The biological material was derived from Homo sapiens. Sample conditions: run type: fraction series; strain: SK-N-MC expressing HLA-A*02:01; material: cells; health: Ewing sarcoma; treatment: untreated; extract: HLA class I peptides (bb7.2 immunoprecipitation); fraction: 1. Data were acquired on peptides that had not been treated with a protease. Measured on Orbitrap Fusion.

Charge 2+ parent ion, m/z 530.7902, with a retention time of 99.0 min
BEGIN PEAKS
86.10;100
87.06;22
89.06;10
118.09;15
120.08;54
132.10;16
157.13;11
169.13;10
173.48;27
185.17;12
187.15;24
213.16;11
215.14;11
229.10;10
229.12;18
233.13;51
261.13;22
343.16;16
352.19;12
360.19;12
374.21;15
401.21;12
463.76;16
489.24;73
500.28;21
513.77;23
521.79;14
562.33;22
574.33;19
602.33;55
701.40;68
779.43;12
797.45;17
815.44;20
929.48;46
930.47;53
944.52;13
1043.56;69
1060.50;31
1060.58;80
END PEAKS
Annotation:
| m/z | ion |
|---|---|
| 86.10 | imm. L/I |
| 87.06 | imm. N |
| 132.10 | y1 |
| 185.17 | int IV-CO |
| 213.16 | int IV |
| 229.10 | int NN |
| 229.12 | y2-NH3 |
| 233.13 | a2 |
| 261.13 | b2 |
| 343.16 | y3-NH3 |
| 360.19 | y3 |
| 374.21 | b3 |
| 489.24 | b4 |
| 521.79 | parent-H2O 2+ |
| 574.33 | a5 |
| 602.33 | b5 |
| 701.40 | b6 |
| 815.44 | b7 |
| 929.48 | b8 |
| 1060.58 | parent |
Potential peptides:
- M[+15.9949]ILDIVNNL (confident)
Elemental formula: C46H81N11O15S
Calculated mass: 1059.5634 Da
Precursor error: +2.3 ppm
Intensity explained: 59%
Protein: Bridge-like lipid transfer protein family member 2 (BLTP2, Q14667)
Neutral mass: 1059.566 Da